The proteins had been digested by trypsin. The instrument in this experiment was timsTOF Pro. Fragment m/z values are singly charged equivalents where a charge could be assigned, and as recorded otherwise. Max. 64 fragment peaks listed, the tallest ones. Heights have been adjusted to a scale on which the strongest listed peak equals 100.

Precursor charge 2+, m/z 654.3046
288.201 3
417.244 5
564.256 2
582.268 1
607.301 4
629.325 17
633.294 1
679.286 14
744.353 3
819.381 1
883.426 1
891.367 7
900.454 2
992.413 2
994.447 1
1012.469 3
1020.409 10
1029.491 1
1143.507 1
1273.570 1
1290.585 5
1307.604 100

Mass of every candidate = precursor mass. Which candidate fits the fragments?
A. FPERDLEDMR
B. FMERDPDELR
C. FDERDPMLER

FMERDPDELR, candidate B. Per candidate, the matched b and y ions number 0 for A, 10 for B and 2 for C.

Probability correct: 0.99
Fragment matches: 288.20 (y(2) +LR) | 417.24 (y(3) +E) | 629.33 (y(5) +PD) | 744.35 (y(6) +D) | 900.45 (y(7) +R) | 1029.49 (y(8) +E) | 564.26 (b(4)) | 679.29 (b(5) +D) | 891.37 (b(7) +PD) | 1020.41 (b(8) +E) | 883.43 (y(7)-NH3) | 1012.47 (y(8)-NH3) | 1143.51 (y(9)-NH3) | 992.41 (a(8)) | 1307.60 (prec)